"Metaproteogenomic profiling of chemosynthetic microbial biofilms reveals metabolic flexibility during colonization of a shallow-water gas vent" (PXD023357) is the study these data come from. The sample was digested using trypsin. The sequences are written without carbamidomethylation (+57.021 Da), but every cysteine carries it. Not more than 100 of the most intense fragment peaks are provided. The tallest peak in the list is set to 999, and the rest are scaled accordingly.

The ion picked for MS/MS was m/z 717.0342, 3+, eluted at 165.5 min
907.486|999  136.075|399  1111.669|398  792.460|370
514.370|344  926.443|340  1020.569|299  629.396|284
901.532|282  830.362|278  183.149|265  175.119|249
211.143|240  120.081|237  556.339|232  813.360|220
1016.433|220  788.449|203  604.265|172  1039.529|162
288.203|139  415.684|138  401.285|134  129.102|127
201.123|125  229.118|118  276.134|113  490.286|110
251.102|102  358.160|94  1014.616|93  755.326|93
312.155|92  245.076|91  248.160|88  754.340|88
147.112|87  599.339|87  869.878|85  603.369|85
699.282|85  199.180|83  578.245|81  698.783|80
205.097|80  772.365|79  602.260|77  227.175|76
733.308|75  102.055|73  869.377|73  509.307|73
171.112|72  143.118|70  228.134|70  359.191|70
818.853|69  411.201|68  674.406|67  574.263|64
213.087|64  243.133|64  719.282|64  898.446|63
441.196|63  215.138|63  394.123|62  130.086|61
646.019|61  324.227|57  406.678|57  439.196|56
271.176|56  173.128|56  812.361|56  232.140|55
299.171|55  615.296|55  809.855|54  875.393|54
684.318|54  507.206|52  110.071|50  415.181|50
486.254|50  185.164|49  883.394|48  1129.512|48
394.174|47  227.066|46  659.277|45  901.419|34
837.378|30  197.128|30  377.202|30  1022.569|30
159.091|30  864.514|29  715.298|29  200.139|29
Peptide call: FGAYYGLEDIIDYDLILR, probability 50%; or FGAYYGLEDLIDYDLILR, probability 50%
The sequence fits with Ile and with Leu.
Measured neutral mass: 2148.081 Da
Marked peaks for the first candidate:
- y(7), 907.486
- immonium Y, 136.075
- y(6), 792.460
- y(4), 514.370
- y(8), 1020.569
- y(5), 629.396
- y(1), 175.119
- immonium F, 120.081
- b(9), 1016.433
- y(2), 288.203
- y(3), 401.285
- b(3), 276.134
- internal LED, 358.160
- b(2), 205.097
- b(7), 772.365
- b(5), 602.260
- immonium E, 102.055
- a(4), 411.201
- a(5), 574.263
- internal DYD, 394.123
- b(4), 439.196
- y(2)-17, 271.176
- internal IDYD, 507.206
- internal GLED, 415.181
- b(8)-18, 883.394
- b(10), 1129.512
- b(6), 659.277